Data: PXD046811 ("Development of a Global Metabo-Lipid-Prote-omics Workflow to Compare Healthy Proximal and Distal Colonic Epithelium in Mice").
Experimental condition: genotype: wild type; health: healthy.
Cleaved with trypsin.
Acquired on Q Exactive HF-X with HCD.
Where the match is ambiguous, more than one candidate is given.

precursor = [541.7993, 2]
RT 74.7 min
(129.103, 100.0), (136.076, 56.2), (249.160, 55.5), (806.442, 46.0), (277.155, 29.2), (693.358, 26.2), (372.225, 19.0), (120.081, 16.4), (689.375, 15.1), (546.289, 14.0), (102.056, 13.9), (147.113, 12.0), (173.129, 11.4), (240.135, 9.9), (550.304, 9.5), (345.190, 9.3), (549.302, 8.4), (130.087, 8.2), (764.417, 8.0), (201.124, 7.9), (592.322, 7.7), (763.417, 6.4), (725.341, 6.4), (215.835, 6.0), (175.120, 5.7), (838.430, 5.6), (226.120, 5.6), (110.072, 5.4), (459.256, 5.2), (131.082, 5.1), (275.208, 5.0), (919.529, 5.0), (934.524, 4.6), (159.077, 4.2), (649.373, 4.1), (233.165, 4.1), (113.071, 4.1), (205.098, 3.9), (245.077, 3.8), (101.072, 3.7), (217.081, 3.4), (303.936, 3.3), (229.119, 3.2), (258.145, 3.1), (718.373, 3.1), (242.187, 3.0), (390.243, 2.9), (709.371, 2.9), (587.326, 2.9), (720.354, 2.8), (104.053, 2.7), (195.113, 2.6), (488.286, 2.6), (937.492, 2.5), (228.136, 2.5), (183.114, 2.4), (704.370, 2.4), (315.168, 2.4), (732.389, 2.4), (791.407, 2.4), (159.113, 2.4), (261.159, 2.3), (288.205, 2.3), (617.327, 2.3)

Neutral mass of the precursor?
That works out to 1081.584 Da: (m/z − 1.00728) × 2.

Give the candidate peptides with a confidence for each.
YLLFSSPQK - 99%

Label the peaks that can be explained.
[(147.11, "y1+ +K"), (372.23, "y3+ +PQ"), (459.26, "y4+ +S"), (546.29, "y5+ +S"), (693.36, "y6+ +F"), (806.44, "y7+ +L"), (919.53, "y8+ +L"), (277.16, "b2+ +YL"), (390.24, "b3+ +L"), (129.10, "y1-H2O+"), (130.09, "y1-NH3+"), (258.15, "y2-NH3+"), (249.16, "a2+"), (226.12, "internal PQ"), (233.17, "internal LF-CO"), (261.16, "internal LF"), (101.07, "imm(Q)"), (120.08, "imm(F)"), (136.08, "imm(Y)")]
Probably co-isolated: LC[+57.0215]SAHGVLVPGGFGVR (3+, m/z 542.63): y1+ 175.12, y6+ 592.32, y7+ 689.38, b7+ 725.34, b8+ 838.43, b9+ 937.49